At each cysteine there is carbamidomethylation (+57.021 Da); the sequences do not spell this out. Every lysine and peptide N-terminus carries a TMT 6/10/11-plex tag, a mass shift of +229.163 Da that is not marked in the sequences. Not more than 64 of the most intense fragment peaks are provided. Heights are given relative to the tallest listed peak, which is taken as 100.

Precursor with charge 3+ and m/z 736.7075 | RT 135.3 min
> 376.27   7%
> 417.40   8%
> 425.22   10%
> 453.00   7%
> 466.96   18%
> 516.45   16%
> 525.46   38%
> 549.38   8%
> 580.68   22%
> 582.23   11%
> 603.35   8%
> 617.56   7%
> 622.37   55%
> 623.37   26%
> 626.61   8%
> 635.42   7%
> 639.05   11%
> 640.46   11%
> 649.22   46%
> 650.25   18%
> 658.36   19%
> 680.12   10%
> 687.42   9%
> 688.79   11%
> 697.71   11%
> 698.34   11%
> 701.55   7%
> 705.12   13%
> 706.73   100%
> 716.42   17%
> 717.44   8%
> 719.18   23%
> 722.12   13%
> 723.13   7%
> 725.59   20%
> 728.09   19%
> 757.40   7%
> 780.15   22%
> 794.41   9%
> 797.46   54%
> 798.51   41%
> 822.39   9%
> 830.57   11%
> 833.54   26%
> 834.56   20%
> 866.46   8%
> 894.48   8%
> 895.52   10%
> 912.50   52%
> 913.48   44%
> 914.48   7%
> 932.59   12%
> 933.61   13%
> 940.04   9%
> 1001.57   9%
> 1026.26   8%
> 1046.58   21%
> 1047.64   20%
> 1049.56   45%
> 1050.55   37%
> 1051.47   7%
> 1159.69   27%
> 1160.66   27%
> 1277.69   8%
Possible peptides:
1. TAGYPNVNIHN[+0.9840]FTTSWR: 98%
PTMs: deamidation on N11
Molecular formula: C97[13C]4H147N26[15N]O29
Calculated mass: 2207.0963 Da
Mass error: +2.0 ppm
Source protein: Spectrin beta chain, non-erythrocytic 1 (SPTBN1, Q01082)
Residues the ladder does not order: T1-A2, G3-Y4, P5-N6, T14-R17
Matched peaks: 706.73 is b11^2 | 622.37 is b4 | 797.46 is y6 | 912.50 is y7 | 649.22 is b10^2 | 1049.56 is y8 | 525.46 is y8^2 | 1050.55 is y8 isotope | 1159.69 is b9 | 833.54 is b6 | 623.37 is b4 isotope | 780.15 is b12^2 | 580.68 is b9^2 | 1046.58 is b8 | 516.45 is y8-18^2 | 932.59 is b7 | 639.05 is y10^2 | 830.57 is b13^2 | 866.46 is y14-18^2 | 549.38 is y4 | 603.35 is y15^3 | 417.40 is b6^2 | 894.48 is y7-18 | 701.55 is b5-18

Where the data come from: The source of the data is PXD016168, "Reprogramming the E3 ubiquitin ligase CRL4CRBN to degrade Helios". In terms of species, the sample is from Homo sapiens. The sample: run type: fraction series; strain: Jurkat; material: cells; health: T-cell acute lymphoblastic leukemia cell line; time: 4 hours; tmt channels: vehicle (DMSO) x3, ALV1 1 µM, ALV2 1 µM; fraction: 13. Cleaved with trypsin. The fragmentation method was CID, and the measurements were made on Orbitrap Fusion Lumos. The fragment scans are low resolution (about ±0.5 m/z).